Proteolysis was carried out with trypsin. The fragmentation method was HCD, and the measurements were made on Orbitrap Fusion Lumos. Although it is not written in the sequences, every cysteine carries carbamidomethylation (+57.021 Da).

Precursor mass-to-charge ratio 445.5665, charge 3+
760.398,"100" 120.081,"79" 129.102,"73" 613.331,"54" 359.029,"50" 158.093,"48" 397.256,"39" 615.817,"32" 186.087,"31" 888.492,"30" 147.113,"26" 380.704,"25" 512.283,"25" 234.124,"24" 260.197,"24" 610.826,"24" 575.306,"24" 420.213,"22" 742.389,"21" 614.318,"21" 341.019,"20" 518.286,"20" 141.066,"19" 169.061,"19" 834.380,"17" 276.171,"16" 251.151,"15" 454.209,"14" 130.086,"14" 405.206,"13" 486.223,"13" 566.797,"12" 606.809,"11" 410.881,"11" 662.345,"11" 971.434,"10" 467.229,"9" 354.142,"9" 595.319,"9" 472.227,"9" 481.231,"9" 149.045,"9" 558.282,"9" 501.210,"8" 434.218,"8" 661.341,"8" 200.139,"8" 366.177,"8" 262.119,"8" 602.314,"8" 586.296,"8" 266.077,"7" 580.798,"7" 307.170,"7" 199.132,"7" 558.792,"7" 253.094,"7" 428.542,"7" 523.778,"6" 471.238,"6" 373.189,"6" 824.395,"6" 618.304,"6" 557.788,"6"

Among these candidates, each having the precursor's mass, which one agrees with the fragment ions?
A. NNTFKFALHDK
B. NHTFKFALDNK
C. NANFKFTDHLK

C (NANFKFTDHLK). Series b and y, matched ions: 3 for A, 2 for B and 14 for C.

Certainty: 99%
Fragment assignments:
120.081  Imm-F
129.102  y(1)-H2O
130.086  y(1)-NH3
147.113  y(1)
158.093  a(2)
169.061  b(2)-NH3
186.087  b(2)
199.132  y(3)^2+
234.124  internal-NF-CO
251.151  internal-HL
253.094  internal-DH
260.197  y(2)
262.119  internal-NF
276.171  internal-FK
307.170  y(5)^2+
354.142  internal-TDH
366.177  internal-DHL
380.704  y(6)^2+
397.256  y(3)
467.229  internal-TDHL
501.210  internal-FTDH
512.283  y(4)
518.286  y(8)^2+
566.797  y(9)-NH3^2+
575.306  y(9)^2+
595.319  y(5)-H2O
602.314  y(10)-NH3^2+
610.826  y(10)^2+
613.331  y(5)
742.389  y(6)-H2O
760.398  y(6)
888.492  y(7)